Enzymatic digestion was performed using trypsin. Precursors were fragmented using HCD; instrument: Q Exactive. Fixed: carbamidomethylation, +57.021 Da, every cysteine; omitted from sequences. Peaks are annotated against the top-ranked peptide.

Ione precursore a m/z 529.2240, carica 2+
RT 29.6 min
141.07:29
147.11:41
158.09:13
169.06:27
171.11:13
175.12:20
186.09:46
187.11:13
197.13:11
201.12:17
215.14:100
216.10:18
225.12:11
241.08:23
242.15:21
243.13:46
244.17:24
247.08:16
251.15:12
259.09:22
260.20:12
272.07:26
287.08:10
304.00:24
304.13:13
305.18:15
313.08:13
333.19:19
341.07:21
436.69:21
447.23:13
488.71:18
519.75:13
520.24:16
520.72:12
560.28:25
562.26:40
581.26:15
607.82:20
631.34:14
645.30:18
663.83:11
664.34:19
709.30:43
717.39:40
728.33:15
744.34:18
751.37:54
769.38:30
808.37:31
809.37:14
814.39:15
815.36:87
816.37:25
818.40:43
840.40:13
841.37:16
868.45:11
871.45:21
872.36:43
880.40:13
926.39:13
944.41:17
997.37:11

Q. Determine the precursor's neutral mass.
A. M = (m/z − 1.00728) × 2 = 1056.433 Da.

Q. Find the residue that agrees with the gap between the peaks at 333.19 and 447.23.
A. gap=114.04; residue=asparagine (N); residue mass=114.04

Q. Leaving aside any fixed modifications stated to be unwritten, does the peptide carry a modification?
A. Yes, this peptide carries oxidation on M4.

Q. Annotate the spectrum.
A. y1 +K (147.11); y2 +W (333.19); y3 +N (447.23); y4 +D (562.26); y5 +M[Oxidation] (709.30); y6 +Y (872.36); y6²⁺ (436.69); b2 +AN (186.09); y5-CH4SO (645.30); b2-NH3 (169.06); a2 (158.09); parent-NH3²⁺ (520.72)

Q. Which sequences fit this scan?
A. ANYM[Oxidation]DNWK (prob. 99%)

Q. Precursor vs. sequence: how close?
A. The calculated m/z equals 529.2240; accordingly, the error equals 0.0 ppm.

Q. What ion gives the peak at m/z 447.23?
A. You are looking at y3 at m/z 447.23, which corresponds to the last 3 residues (NWK), charge 1+.

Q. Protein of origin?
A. Nucleoporin SEH1 (SEH1L, A7YY75), residues 307 to 314.